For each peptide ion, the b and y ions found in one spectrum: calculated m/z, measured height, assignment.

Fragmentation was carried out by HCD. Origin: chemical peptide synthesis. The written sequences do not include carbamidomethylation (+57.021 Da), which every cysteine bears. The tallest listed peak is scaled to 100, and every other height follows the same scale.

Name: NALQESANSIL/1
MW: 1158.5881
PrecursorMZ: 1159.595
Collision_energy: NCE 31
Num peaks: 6
186.087 65 b2
299.171 100 b3
427.230 49 b4
556.273 72 b5
643.305 28 b6
714.342 31 b7

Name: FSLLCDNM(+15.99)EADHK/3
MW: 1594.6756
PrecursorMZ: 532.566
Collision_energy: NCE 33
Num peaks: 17
147.113 40 y1
235.108 73 b2
284.172 81 y2
348.192 18 b3
373.661 7 y6++
399.199 20 y3
470.236 29 y4
568.211 99 y9++
599.278 26 y5
624.753 100 y10++
681.295 42 y11++
724.811 26 y12++
725.292 20 b12++
746.314 13 y6
860.357 23 y7
975.384 42 y8
1135.414 43 y9

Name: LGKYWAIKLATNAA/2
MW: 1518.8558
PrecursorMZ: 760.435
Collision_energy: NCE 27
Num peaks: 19
161.092 19 y2
275.135 22 y3
299.208 63 b3
376.183 25 y4
462.271 100 b4
648.350 43 b5
675.382 35 y12++
680.393 34 b12++
688.399 76 y7
703.893 24 y13++
715.911 88 b13++
719.388 45 b6
801.483 46 y8
832.472 94 b7
872.520 82 y9
1058.599 99 y10
1073.651 26 b9
1144.688 34 b10
1221.663 58 y11

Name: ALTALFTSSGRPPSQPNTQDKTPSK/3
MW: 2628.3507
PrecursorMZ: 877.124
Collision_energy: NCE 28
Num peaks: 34
147.113 1 y1
185.128 17 b2
234.145 1 y2
286.176 30 b3
331.198 20 y3
357.213 43 b4
432.245 7 y4
470.297 23 b5
558.288 7 y10++
560.340 11 y5
617.366 8 b6
675.367 2 y6
718.413 3 b7
762.886 12 y14++
803.426 1 y7
805.445 1 b8
840.937 4 y15++
869.448 22 y16++
904.473 3 y8
912.964 23 y17++
913.973 7 b18++
956.480 42 y18++
1007.003 84 y19++
1018.516 1 y9
1080.538 100 y20++
1105.600 7 b11
1115.569 9 y10
1137.080 30 y21++
1150.088 2 b22++
1172.598 14 y22++
1223.122 10 y23++
1330.660 1 y12
1514.796 1 b15
1524.765 2 y14

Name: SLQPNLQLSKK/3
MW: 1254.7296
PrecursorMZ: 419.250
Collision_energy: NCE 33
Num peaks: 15
147.113 72 y1
201.123 84 b2
275.208 27 y2
329.182 18 b3
358.737 4 y6++
362.240 59 y3
415.758 8 y7++
464.285 100 y8++
475.324 66 y4
540.278 7 b5
603.382 38 y5
653.362 5 b6
716.466 46 y6
830.509 51 y7
927.562 14 y8

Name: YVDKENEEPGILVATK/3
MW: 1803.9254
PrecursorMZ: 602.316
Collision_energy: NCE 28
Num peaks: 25
147.113 6 y1
248.160 5 y2
263.139 19 b2
319.198 8 y3
378.166 2 b3
399.758 100 y8++
418.266 8 y4
439.698 9 b7++
504.219 14 b8++
506.261 2 b4
531.350 18 y5
552.746 1 b9++
581.257 4 b10++
635.304 3 b5
644.434 5 y6
701.456 20 y7
714.391 2 y13++
749.346 5 b6
771.904 27 y14++
798.508 79 y8
821.438 8 y15++
878.389 19 b7
927.551 4 y9
1007.432 20 b8
1161.506 2 b10

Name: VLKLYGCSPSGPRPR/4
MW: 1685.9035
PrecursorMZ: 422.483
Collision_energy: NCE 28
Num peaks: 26
175.119 1 y1
213.160 6 b2
256.149 4 y7+++
272.172 1 y2
285.159 1 y8+++
291.677 1 y5++
335.193 3 y6++
338.503 1 y9+++
341.255 1 b3
383.720 38 y7++
411.865 1 y11+++
417.731 1 b7++
427.236 34 y8++
449.559 1 y12+++
454.339 1 b4
492.258 59 y13+++
507.251 17 y9++
529.952 41 y14+++
535.762 46 y10++
582.347 1 y5
617.293 76 y11++
669.379 1 y6
673.835 100 y12++
737.883 3 y13++
766.432 1 y7
1070.516 1 y10

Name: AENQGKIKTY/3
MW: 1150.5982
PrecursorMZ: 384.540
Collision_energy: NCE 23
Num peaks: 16
182.081 4 y1
201.087 16 b2
262.658 1 y4++
283.129 7 y2
315.130 1 b3
326.705 1 y5++
355.216 2 y6++
411.224 3 y3
419.245 4 y7++
476.267 100 y8++
485.769 1 b9++
500.210 1 b5
524.308 6 y4
540.788 70 y9++
709.424 7 y6
837.483 1 y7

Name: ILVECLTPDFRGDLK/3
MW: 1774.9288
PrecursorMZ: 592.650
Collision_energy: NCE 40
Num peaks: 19
147.113 27 y1
227.175 65 b2
260.197 40 y2
326.244 4 b3
368.211 7 y6++
375.224 2 y3
432.245 3 y4
474.251 14 y8++
524.775 6 y9++
588.346 3 y5
661.332 6 y11++
725.853 1 y12++
735.415 88 y6
850.442 11 y7
947.495 100 y8
1048.542 40 y9
1161.626 20 y10
1321.657 11 y11
1450.699 3 y12

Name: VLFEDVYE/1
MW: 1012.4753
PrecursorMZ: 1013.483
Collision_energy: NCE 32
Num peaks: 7
213.160 96 b2
311.124 47 y2
360.228 39 b3
489.271 19 b4
604.298 100 b5
654.262 10 y5
703.366 14 b6